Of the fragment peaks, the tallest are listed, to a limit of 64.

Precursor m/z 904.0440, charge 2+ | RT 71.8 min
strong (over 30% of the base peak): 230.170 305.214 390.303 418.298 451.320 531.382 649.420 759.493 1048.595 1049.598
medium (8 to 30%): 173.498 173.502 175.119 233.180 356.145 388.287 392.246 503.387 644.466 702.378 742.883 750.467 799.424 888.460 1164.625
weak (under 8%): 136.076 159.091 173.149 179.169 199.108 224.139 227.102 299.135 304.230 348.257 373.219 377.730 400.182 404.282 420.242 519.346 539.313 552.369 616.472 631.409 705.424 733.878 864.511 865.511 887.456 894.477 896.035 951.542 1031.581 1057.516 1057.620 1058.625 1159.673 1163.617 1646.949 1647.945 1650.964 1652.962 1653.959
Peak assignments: 451.320 [y1 +K[TMTpro]], 552.369 [y2 +T], 649.420 [y3 +P], 750.467 [y4 +T], 864.511 [y5 +N], 951.542 [y6 +S], 1048.595 [y7 +P], 1163.617 [y8 +D], 418.298 [b1 +[TMTpro]-L], 531.382 [b2 +L], 644.466 [b3 +L], 759.493 [b4 +D], 1057.620 [b7 +PSN], 631.409 [y3-H2O], 390.303 [a1], 503.387 [a2], 616.472 [a3], 199.108 [internal TP], 299.135 [internal PSN], 400.182 [internal PSNT], 305.214 [tag ion], 1058.625 [b7 13C]
Call: [TMTpro]-LLLDPSNTPTK[TMTpro] 99%
Calculated monoisotopic mass: 1806.0748 Da | Intensity explained: 62% | Bond coverage: 10 of 10 | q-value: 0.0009 | Observed mass: 1806.073 Da | Residues the ladder does not order: none

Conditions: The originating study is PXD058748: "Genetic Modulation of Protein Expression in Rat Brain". Organism: Rattus norvegicus. Sample details: material: whole brain. Enzyme used for proteolysis: trypsin. Instrument: Orbitrap Fusion (fragmentation by HCD).